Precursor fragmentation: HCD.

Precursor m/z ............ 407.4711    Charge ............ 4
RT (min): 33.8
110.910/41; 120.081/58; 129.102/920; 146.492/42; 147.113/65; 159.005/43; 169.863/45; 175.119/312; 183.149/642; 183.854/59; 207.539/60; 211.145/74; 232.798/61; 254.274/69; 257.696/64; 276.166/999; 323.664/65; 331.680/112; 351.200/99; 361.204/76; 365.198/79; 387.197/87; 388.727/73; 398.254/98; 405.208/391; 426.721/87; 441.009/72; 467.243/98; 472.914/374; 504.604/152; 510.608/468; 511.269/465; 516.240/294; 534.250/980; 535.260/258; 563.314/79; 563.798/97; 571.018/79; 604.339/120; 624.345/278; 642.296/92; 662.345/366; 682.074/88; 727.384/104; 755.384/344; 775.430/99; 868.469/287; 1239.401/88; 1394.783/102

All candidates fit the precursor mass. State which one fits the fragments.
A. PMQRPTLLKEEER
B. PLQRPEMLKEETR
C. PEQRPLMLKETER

(B)
Looking at matched b and y ions, we get 2 for A, 12 for B and 10 for C.

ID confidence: near certain, 98%
Peak labels: {"175.12": "y1", "183.15": "a2", "211.15": "b2", "276.17": "y2", "331.68": "y5 2+", "361.20": "b6 2+", "387.20": "y3-H2O", "405.21": "y3", "426.72": "b7 2+", "472.91": "y11 3+", "510.61": "y12 3+", "516.24": "y4-H2O", "534.25": "y4", "662.35": "y5", "775.43": "y6"}